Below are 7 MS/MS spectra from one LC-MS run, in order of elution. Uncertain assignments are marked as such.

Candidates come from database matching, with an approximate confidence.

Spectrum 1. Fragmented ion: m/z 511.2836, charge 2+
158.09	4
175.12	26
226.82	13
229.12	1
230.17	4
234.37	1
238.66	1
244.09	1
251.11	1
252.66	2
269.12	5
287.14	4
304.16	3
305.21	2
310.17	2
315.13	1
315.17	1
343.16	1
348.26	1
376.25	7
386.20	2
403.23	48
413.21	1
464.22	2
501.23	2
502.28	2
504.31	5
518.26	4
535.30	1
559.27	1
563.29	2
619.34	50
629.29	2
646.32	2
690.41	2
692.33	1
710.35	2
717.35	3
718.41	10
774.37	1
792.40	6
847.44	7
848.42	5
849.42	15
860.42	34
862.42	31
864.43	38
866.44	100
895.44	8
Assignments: -
Peptide matches: no confident match

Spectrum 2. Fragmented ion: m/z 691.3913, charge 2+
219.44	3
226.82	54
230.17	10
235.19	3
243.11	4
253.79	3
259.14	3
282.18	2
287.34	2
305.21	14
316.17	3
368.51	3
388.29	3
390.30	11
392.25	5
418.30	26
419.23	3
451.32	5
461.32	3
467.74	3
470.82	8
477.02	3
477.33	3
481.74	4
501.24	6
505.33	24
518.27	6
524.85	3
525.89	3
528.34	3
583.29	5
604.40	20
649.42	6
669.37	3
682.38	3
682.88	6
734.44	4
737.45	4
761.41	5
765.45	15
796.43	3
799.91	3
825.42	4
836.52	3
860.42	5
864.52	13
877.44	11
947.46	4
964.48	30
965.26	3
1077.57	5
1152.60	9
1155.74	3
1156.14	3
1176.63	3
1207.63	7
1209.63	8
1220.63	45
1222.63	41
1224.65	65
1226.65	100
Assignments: 518.27 y4 | 964.48 y8 | 418.30 b1 | 505.33 b2 | 765.45 b4 | 864.52 b5 | 259.14 y2-NH3 | 501.24 y4-NH3 | 860.42 y7-NH3 | 947.46 y8-NH3 | 390.30 a1 | 477.33 a2 | 836.52 a5 | 682.88 parent-NH3 2+ | 305.21 tag ion
Peptide matches:
1) [TMTpro]-ISPYVNQTR [possible, 55%]
2) anything else [possible, 45%]

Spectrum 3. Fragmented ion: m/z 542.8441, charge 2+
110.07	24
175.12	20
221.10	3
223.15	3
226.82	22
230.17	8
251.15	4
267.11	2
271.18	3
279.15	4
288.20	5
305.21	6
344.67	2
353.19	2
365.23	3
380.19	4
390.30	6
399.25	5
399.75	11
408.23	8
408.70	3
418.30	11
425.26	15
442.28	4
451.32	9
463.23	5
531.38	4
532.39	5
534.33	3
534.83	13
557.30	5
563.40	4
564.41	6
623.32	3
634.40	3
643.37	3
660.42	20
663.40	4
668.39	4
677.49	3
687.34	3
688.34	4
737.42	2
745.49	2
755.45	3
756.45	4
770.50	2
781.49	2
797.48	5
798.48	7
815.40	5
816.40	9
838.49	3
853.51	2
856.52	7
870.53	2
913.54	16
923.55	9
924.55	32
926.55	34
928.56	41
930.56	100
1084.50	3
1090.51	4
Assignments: 175.12 y1 | 288.20 y2 | 442.28 y4 | 418.30 b1 | 797.48 b6 | 271.18 y2-NH3 | 390.30 a1 | 534.33 parent-NH3 2+ | 305.21 tag ion
Peptide matches:
1) [TMTpro]-LPGAGPLR [possible, 60%]
2) anything else [possible, 40%]

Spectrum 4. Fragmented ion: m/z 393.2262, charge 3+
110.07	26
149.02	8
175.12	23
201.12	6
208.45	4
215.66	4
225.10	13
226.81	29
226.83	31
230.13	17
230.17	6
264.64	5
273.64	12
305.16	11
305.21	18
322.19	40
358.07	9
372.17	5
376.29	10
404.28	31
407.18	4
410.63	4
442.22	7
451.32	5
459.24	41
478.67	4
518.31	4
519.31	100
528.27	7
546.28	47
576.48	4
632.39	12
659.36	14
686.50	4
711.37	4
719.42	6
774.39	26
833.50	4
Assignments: 175.12 y1 | 546.28 y4 | 273.64 y4 2+ | 659.36 y5 | 774.39 y6 | 404.28 b1 | 519.31 b2 | 632.39 b3 | 528.27 y4-H2O | 376.29 a1 | 372.17 int WGQ | 305.21 tag ion
Peptide matches:
1) [TMTpro]-VDLWGQR [possible, 60%]
2) anything else [possible, 40%]

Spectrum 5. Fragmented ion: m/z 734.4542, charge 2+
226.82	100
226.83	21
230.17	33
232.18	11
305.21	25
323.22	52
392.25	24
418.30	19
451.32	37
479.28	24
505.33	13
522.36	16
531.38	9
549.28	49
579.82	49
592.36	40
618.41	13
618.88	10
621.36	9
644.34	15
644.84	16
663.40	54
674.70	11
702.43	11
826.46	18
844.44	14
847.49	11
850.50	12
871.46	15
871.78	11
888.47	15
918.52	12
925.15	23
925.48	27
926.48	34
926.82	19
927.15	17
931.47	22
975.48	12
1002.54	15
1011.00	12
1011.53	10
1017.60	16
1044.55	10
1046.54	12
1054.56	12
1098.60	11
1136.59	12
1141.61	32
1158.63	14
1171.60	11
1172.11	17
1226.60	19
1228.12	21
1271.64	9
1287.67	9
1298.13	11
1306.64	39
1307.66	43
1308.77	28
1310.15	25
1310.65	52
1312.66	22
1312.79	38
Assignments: 451.32 y1 | 850.50 y5 | 392.25 b1 | 505.33 b2 | 618.41 b3 | 918.52 b6 | 1017.60 b7 | 305.21 tag ion
Peptide matches:
1) [TMTpro]-SLIDQGVK[TMTpro] [possible, 50%]
2) anything else [possible, 50%]

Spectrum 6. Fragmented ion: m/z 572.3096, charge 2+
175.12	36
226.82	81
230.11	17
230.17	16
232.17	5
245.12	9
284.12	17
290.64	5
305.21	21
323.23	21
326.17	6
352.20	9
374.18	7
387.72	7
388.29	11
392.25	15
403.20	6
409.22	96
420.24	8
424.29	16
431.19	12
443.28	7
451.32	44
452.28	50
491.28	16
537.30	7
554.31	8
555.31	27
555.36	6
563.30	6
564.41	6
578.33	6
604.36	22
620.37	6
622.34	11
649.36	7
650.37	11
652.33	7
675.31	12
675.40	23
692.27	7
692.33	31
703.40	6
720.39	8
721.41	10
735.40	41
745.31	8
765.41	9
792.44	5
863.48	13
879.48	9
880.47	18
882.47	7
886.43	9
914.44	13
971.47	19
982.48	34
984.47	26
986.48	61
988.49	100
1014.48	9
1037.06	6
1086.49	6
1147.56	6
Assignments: 175.12 y1 | 409.22 y3 | 692.33 y6 | 452.28 b1 | 620.37 b3 | 735.40 b4 | 882.47 b5 | 245.12 y2-NH3 | 675.31 y6-NH3 | 424.29 a1 | 563.30 parent-H2O 2+ | 284.12 int PAD | 431.19 int PADF | 305.21 tag ion
Peptide matches:
1) [TMTpro]-FPADFSR [possible, 40%]
2) anything else [possible, 60%]

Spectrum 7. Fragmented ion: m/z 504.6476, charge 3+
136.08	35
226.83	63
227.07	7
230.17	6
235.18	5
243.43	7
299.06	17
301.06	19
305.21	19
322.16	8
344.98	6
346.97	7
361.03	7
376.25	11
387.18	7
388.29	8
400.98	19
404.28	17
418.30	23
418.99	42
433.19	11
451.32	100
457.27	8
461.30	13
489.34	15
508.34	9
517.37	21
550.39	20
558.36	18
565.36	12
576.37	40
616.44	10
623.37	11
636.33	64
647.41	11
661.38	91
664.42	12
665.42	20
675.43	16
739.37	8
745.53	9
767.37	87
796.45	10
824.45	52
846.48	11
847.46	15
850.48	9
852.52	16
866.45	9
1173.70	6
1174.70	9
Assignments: 451.32 y1 | 550.39 y2 | 665.42 y3 | 376.25 b1 | 489.34 b2 | 576.37 b3 | 675.43 b4 | 558.36 b3-H2O | 305.21 tag ion
Peptide matches:
1) [TMTpro]-ALSVATDVK[TMTpro] [probable, 95%]

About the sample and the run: Proteolytic enzyme: trypsin. Spectra were acquired on Orbitrap Fusion Lumos.